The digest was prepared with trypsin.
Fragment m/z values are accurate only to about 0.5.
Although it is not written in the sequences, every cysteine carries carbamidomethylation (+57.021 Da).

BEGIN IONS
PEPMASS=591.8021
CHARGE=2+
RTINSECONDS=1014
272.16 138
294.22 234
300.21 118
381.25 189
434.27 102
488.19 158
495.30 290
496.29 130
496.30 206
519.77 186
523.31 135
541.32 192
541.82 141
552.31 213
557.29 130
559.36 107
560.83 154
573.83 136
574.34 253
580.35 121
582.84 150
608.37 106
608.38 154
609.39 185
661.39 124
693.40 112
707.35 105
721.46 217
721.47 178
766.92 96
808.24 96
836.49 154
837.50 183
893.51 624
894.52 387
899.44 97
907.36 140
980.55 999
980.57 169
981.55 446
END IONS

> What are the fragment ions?
y(2)+ +FK	294.22
y(3)+ +S	381.25
y(4)+ +N	495.30
y(5)+ +L	608.38
y(6)+ +L	721.46
y(7)+ +D	836.49
y(8)+ +G	893.51
y(9)+ +S	980.55
y(10)++ +T	541.32
b(3)-H2O+	272.16
b(6)-H2O+	557.29
a(5)+	434.27
precursor-H2O++	582.84
y(4)+ isotope	496.29
y(8)+ isotope	894.52

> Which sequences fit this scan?
1) TTSGDLLNSFK (0.99)

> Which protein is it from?
Target of rapamycin complex 1 subunit KOG1 (KOG1, P38873), residues 1482 to 1492.

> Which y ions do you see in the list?
y2, y3, y4, y5, y6, y7, y8, y9 and y10.